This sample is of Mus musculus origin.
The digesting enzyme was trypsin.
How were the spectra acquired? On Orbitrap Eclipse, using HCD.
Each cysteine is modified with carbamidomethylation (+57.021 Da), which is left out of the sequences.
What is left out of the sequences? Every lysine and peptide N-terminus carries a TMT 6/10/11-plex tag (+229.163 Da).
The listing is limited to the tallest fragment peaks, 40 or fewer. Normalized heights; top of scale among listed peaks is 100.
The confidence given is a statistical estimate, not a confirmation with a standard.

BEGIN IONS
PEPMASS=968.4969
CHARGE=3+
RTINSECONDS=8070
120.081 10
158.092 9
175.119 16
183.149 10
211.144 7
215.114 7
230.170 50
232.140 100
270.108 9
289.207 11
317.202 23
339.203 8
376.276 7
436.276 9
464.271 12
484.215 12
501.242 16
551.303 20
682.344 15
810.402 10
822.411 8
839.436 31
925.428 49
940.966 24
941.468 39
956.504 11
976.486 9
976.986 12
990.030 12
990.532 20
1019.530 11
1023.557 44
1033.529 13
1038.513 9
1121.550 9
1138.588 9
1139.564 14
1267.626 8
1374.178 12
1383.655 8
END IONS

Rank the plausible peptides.
1. SFSMQDLTLIRDEDALPLQGPDGR (prob. 0.99)

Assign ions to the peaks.
* 120.081 = imm F
* 158.092 = y1-NH3
* 175.119 = y1
* 183.149 = int. LP-CO
* 211.144 = int. LP
* 215.114 = y2-NH3
* 230.170 = cleaved tag
* 232.140 = y2
* 270.108 = int. GPD
* 289.207 = a1
* 317.202 = b1
* 339.203 = int. PLQ
* 436.276 = a2
* 464.271 = b2
* 484.215 = y5-NH3
* 501.242 = y5
* 551.303 = b3
* 682.344 = b4
* 810.402 = b5
* 822.411 = y8-NH3
* 839.436 = y8
* 925.428 = b6
* 940.966 = b14(2+)
* 941.468 = b14(2+)+i
* 976.486 = b15(2+)
* 976.986 = b15(2+)+i
* 990.030 = y18(2+)
* 990.532 = y18(2+)+i
* 1023.557 = y10
* 1038.513 = b7
* 1121.550 = b8-H2O
* 1138.588 = y11
* 1139.564 = b8
* 1267.626 = y12